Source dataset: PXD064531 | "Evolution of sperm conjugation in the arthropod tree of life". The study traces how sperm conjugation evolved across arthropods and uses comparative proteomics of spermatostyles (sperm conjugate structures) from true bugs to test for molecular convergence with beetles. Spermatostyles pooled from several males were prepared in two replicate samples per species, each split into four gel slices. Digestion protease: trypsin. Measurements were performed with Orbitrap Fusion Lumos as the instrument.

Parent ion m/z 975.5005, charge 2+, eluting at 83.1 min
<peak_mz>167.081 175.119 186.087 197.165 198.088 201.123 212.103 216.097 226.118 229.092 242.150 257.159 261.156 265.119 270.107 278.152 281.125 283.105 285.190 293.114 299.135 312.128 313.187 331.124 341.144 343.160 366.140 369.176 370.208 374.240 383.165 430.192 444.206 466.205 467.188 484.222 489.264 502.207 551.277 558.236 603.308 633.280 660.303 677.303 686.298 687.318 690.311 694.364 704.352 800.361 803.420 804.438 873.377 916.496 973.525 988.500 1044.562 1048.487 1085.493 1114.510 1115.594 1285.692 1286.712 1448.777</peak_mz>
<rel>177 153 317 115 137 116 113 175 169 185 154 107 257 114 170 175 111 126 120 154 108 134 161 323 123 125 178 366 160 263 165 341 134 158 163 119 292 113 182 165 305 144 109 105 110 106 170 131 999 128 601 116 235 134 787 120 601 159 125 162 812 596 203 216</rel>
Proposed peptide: ANNTTYGLAAGIVTNDLNK (99%)
Precursor error: +0.5 ppm
Explained intensity: 61%
Bonds covered: 13 of 18
Observed mass: 1948.986 Da
Residues whose order the peaks leave open: A1-N2, N3-T5, G7-L8, N18-K19
Peak labels:
186.09 → b2
198.09 → int(NT-H2O)
201.12 → int(VT)
216.10 → int(NT)
229.09 → int(NN)
242.15 → int(GLA)
261.16 → y2
265.12 → int(TY)
283.11 → b3-NH3
313.19 → int(GLAA)
331.12 → int(TND)
343.16 → int(NDL)
374.24 → y3
383.17 → b4-H2O
430.19 → int(VTND)
444.21 → int(TNDL)
484.22 → b5-H2O
489.26 → y4
603.31 → y5
687.32 → y6-NH3
704.35 → y6
803.42 → y7
916.50 → y8
973.53 → y9
1044.56 → y10
1115.59 → y11
1285.69 → y13
1448.78 → y14